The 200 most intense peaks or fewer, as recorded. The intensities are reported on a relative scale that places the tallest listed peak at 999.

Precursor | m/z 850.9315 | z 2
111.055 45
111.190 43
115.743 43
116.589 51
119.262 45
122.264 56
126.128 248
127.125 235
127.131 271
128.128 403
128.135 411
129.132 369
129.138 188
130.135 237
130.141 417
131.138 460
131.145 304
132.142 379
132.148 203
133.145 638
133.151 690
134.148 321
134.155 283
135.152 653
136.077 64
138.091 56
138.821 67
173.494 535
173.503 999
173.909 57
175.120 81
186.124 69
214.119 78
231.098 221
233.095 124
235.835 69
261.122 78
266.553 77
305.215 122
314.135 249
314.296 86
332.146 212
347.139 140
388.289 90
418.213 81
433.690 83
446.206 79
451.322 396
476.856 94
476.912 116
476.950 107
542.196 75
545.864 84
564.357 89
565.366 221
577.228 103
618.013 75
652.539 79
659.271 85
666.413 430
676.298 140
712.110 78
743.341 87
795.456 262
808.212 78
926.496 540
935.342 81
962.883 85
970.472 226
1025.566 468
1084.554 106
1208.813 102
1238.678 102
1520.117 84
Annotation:
* 451.322 = y1
* 565.366 = y2
* 666.413 = y3
* 795.456 = y4
* 926.496 = y5
* 1025.566 = y6
* 1238.678 = y8
* 231.098 = b2
* 332.146 = b3
* 577.228 = b5
* 676.298 = b6
* 314.135 = b3-H2O
* 659.271 = b6-NH3
* 186.124 = internal NV-CO
* 214.119 = internal NV
* 233.095 = internal TM
* 347.139 = internal TMN
* 446.206 = internal TMNV
* 305.215 = tag ion
* 126.128 = reporter
* 127.125 = reporter
* 127.131 = reporter
* 128.128 = reporter
* 128.135 = reporter
* 129.132 = reporter
* 129.138 = reporter
* 130.135 = reporter
* 130.141 = reporter
* 131.138 = reporter
* 131.145 = reporter
* 132.142 = reporter
* 132.148 = reporter
* 133.145 = reporter
* 133.151 = reporter
* 134.148 = reporter
* 134.155 = reporter
* 135.152 = reporter
Leading candidate: TETMNVVMETNK(+304.21) [99%]
Molecular formula: C64[13C]7H122N16[15N]2O25S2; Precursor error: +2.3 ppm; Backbone bonds with an ion: 10 of 11; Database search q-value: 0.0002; Protein: Nucleoprotein TPR (Tpr, F6ZDS4); Species: Mus musculus; Order taken from the database: T1-E2

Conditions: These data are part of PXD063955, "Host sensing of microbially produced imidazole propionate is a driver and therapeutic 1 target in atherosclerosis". Organism(s): Mus musculus. Proteolytic enzyme: trypsin. Acquired on Orbitrap Fusion with HCD.